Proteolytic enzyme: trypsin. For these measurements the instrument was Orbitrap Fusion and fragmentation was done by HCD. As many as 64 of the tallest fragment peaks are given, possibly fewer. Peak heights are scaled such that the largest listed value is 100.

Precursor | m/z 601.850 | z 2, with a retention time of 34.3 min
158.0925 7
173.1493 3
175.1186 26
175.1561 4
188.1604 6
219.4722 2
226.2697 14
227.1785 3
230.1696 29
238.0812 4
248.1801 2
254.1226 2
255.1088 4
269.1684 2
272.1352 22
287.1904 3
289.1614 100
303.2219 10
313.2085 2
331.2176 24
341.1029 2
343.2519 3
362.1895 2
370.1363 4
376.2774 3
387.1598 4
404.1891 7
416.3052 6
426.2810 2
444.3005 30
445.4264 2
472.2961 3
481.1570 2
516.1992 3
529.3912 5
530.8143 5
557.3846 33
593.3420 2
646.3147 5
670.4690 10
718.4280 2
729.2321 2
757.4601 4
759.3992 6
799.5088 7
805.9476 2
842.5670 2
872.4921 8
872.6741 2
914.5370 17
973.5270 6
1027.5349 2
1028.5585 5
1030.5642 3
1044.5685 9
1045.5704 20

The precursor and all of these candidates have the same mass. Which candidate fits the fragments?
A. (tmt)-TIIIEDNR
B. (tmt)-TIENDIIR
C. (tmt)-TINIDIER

Option A: (tmt)-TIIIEDNR.

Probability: 99%
Assignments: {"y1-NH3": 158.0925, "y1": 175.1186, "intact tag": 230.1696, "y2-NH3": 272.1352, "y2": 289.1614, "a1": 303.2219, "b1": 331.2176, "y3-NH3": 387.1598, "y3": 404.1891, "a2": 416.3052, "b2": 444.3005, "y4-NH3": 516.1992, "a3": 529.3912, "b3": 557.3846, "precursor-NH3 2+": 593.3420, "y5": 646.3147, "b4": 670.4690, "y6": 759.3992, "b5": 799.5088, "b6": 914.5370}